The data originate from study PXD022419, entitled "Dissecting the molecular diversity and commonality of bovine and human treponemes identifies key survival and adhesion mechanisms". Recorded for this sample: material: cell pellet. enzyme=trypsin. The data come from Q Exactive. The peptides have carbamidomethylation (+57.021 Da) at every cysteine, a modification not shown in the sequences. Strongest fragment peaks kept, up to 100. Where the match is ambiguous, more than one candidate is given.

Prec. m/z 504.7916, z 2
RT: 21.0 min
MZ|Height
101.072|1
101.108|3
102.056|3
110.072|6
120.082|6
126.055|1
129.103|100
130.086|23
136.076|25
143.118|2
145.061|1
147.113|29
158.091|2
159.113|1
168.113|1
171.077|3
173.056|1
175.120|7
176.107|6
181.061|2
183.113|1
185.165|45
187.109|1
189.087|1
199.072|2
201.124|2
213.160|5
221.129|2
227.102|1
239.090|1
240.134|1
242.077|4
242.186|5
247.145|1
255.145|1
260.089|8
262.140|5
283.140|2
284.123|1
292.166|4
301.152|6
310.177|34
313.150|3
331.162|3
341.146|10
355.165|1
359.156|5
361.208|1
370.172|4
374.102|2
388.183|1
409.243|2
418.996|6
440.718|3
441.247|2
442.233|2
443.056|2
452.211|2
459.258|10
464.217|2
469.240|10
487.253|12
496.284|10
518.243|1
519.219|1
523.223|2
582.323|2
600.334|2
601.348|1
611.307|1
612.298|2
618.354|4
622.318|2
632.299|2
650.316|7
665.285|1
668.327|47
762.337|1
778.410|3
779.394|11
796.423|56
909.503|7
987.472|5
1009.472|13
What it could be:
#1 VLKGDSVYK: 99%
Formula: C46H77N11O14
Monoisotopic mass: 1007.5651 Da
Precursor error: +3.5 ppm
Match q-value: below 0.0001
Fragment assignments: 147.113: y1, 310.177: y2, 409.243: y3, 496.284: y4, 611.307: y5, 668.327: y6, 796.423: y7, 909.503: y8, 213.160: b2, 600.334: b6, 129.103: y1-H2O, 130.086: y1-NH3, 292.166: y2-H2O, 650.316: y6-H2O, 778.410: y7-H2O, 779.394: y7-NH3, 582.323: b6-H2O, 185.165: a2, 145.061: int(GD-CO), 159.113: int(SV-CO), 173.056: int(GD), 187.109: int(SV), 242.077: int(GDS-H2O), 242.186: int(LK), 260.089: int(GDS), 301.152: int(KGD), 359.156: int(GDSV), 388.183: int(KGDS), 101.108: Imm-K, 136.076: Imm-Y